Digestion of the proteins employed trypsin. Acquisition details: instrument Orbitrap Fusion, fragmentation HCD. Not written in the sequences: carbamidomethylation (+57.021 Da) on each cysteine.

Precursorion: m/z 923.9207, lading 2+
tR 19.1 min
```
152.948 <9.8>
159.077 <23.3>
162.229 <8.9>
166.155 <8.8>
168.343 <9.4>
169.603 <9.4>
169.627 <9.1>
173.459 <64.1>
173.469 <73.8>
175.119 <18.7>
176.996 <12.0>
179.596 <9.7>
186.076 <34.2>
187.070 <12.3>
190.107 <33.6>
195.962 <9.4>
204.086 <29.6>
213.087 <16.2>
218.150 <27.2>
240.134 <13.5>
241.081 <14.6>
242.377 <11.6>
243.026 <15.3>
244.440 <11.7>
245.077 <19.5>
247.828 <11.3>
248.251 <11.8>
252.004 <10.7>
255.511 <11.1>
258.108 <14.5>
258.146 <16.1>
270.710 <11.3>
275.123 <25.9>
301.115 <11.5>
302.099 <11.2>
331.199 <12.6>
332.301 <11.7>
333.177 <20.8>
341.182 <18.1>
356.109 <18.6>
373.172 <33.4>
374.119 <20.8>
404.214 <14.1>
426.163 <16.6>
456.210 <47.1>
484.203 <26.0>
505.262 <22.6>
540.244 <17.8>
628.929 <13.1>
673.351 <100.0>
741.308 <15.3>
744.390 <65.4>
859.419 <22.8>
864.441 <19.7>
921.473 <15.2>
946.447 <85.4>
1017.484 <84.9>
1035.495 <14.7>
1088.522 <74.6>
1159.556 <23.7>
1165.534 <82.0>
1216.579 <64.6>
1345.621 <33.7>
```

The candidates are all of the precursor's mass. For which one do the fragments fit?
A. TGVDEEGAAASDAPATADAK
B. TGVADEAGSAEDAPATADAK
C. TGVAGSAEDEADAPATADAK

A fits best.

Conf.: high, 99%
Peak annotations: 218.150: y2 +AK; 333.177: y3 +D; 404.214: y4 +A; 505.262: y5 +T; 673.351: y7 +PA; 744.390: y8 +A; 859.419: y9 +D; 946.447: y10 +S; 1017.484: y11 +A; 1088.522: y12 +A; 1159.556: y13 +A; 1216.579: y14 +G; 1345.621: y15 +E; 159.077: b2 +TG; 258.146: b3 +V; 373.172: b4 +D; 240.134: b3-H2O; 484.203: b5-H2O; 741.308: b8-H2O; 187.070: int. EG; 245.077: int. DE; 258.108: int. EGA; 341.182: int. APAT; 356.109: int. DEE-H2O; 374.119: int. DEE; 456.210: int. PATAD